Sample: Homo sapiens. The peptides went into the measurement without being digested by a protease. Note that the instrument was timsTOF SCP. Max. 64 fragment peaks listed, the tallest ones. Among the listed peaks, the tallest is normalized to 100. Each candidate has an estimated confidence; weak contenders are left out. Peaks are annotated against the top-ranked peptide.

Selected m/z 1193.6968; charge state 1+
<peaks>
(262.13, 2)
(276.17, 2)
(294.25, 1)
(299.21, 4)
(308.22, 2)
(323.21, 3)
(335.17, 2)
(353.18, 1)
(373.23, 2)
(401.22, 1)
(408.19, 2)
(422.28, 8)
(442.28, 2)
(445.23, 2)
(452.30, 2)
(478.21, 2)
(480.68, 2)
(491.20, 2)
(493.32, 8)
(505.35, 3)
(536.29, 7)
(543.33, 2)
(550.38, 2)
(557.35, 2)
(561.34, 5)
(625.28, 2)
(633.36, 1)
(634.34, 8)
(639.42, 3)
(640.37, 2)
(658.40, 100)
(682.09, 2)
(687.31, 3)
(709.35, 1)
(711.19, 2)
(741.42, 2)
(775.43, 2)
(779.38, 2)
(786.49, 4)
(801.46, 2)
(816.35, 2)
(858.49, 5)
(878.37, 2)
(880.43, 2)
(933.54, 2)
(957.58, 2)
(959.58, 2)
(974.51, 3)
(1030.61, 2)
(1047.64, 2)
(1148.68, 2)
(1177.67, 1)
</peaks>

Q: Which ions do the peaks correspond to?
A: int FK 276.17 | int KVA 299.21 | int KPP 323.21 | int PFK 373.23 | b3+ 408.19 | int PPKV 422.28 | int PPKVA 493.32 | b4+ 536.29 | y5+ 561.34 | b5+ 633.36 | y6+ 658.40 | y7+ 786.49 | b7+ 858.49 | y8+ 933.54 | b8+ 957.58 | y9+ 1030.61

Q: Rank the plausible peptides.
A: {"YPFKPPKVAF": "99%"}

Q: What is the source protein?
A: Ubiquitin-conjugating enzyme E2 D2 (UBE2D2, P62837), residues 60 to 69 (not unique: other genes encoding it, 2).

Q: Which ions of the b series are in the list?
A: b3, b4, b5, b7 and b8.

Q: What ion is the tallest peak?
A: That peak, m/z 658.40, is y6+: the last 6 residues (PPKVAF), charge 1+.